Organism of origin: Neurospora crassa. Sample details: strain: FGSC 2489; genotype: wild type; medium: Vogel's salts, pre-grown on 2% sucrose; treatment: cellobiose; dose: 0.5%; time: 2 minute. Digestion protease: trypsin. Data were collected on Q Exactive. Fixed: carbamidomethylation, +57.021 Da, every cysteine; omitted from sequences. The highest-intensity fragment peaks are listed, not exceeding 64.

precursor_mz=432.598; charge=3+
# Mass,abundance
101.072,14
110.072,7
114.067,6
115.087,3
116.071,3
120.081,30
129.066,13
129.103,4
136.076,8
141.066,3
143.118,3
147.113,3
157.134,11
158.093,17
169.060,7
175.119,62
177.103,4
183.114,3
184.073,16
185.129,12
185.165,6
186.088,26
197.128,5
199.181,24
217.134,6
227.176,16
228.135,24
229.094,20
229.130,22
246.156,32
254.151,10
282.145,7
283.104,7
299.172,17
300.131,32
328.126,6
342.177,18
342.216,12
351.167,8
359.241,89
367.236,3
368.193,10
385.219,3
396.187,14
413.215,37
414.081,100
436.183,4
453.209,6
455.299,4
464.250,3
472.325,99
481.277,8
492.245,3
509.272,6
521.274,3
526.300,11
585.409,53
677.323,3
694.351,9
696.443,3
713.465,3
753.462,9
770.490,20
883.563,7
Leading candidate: INNALGQLLLAR
Match confidence: confident, 99%
Modifications: none; Matched intensity: 70%; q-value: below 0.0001; Protein: Tryptophan synthase (trp-3, P13228); Protein positions: 393-404; Neutral mass: 1294.772 Da
Annotation: {"175.119": "y1", "246.156": "y2", "359.241": "y3", "472.325": "y4", "585.409": "y5", "713.465": "y6", "770.490": "y7", "228.135": "b2", "342.177": "b3", "413.215": "b4", "526.300": "b5", "158.093": "y1-NH3", "229.130": "y2-NH3", "342.216": "y3-NH3", "455.299": "y4-NH3", "696.443": "y6-NH3", "753.462": "y7-NH3", "396.187": "b4-NH3", "509.272": "b5-NH3", "694.351": "b7-NH3", "385.219": "a4", "157.134": "int AL-CO", "185.129": "int AL", "186.088": "int NA", "199.181": "int LL-CO", "227.176": "int LL", "229.094": "int NN", "299.172": "int NAL", "300.131": "int NNA", "101.072": "imm(Q)"}